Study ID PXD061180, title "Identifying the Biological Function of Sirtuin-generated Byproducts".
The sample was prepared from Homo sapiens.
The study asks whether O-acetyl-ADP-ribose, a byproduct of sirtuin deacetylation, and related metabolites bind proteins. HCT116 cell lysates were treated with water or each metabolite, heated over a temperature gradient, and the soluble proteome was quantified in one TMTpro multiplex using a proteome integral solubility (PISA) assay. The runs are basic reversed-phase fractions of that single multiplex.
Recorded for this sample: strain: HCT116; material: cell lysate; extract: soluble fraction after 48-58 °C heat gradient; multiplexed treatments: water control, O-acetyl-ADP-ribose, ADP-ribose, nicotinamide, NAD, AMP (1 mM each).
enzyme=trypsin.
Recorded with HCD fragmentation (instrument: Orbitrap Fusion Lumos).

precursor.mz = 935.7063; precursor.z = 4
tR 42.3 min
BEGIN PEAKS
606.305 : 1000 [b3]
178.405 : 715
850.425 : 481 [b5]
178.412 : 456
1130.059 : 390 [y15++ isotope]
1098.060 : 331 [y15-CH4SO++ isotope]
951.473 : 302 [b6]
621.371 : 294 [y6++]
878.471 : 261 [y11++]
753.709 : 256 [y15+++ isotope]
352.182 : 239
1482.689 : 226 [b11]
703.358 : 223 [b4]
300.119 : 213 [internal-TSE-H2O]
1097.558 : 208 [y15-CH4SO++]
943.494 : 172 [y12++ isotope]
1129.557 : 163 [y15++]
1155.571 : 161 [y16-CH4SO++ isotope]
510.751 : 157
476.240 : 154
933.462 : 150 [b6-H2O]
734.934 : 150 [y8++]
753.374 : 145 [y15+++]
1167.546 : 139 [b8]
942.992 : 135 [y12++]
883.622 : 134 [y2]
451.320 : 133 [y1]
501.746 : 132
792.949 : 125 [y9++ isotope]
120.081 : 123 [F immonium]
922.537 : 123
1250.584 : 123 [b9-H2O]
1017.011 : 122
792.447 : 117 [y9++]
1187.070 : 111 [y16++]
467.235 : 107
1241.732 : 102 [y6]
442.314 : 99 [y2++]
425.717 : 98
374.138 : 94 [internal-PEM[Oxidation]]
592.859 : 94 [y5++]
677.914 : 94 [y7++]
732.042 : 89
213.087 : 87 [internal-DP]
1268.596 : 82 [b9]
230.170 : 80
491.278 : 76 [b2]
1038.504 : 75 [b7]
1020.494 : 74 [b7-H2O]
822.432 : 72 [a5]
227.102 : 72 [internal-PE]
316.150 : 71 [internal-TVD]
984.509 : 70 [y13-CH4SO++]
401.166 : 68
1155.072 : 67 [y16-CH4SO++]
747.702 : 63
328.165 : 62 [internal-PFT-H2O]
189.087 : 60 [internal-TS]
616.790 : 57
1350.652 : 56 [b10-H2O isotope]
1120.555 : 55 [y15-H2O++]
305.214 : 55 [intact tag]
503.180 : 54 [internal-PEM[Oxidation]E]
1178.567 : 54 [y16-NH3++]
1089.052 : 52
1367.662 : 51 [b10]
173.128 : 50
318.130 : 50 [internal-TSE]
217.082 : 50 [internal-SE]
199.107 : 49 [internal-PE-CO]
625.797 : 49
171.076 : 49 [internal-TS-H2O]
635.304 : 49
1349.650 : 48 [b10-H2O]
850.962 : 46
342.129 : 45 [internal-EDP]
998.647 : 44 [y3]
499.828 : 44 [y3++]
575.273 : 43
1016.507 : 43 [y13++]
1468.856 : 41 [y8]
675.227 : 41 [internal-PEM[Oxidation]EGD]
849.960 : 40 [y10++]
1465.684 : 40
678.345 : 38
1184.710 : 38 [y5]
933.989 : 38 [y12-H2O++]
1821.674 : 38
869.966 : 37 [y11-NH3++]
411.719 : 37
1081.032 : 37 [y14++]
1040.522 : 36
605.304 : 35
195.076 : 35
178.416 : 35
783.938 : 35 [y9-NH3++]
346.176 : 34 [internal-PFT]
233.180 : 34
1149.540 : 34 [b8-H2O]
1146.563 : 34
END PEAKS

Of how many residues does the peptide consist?
26 residues.

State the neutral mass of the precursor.
By the relation M = (m/z − 1.00728) × 4, M is 3738.796 Da.

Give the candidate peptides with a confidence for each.
[TMTpro]-GEDPFTSETVDPEM[Oxidation]EGDDNLGGEDK[TMTpro]K[TMTpro]
Conf.: confident

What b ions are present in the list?
b2, b3, b4, b5, b6, b7, b8, b9, b10 and b11.